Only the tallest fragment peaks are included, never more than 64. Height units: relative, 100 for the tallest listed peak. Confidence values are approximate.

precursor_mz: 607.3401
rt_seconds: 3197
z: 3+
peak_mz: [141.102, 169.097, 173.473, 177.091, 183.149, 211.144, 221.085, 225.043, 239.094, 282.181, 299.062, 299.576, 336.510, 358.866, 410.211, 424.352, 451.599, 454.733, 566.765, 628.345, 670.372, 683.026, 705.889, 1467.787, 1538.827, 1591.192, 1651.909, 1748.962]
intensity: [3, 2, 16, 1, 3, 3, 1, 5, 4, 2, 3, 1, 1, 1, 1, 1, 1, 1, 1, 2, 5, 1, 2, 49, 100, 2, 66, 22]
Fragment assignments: {"y14+": 1538.827, "y15+": 1651.909, "y13+": 1467.787, "y16+": 1748.962, "y11++": 670.372, "a2+": 141.102, "internal PL-CO": 183.149, "internal PL": 211.144, "y12++": 705.889, "b2+": 169.097, "b3+": 282.181}
Rank 1: APLAGAGLELQLERRPE
Estimated probability: 0.90
Molecular formula: C79H134N24O25 | Monoisotopic mass: 1818.9952 Da | Precursor error: +1.8 ppm | Backbone bonds with an ion: 6 of 16 | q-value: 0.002 | Source protein: Protein HEG homolog 1 (HEG1, Q9ULI3) | Location: 45-61 | Observed mass: 1818.998 Da | Residues the ladder does not order: G7-E17

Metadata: The analysed material came from Homo sapiens. Sample details: material: B lymphoblastoid cells (EBV-transformed), HLA-DQ8 immunopurified peptides; extract: anti-HLA-DQ immunoaffinity, acid elution. Protease digestion: not performed. The instrument was Orbitrap Fusion.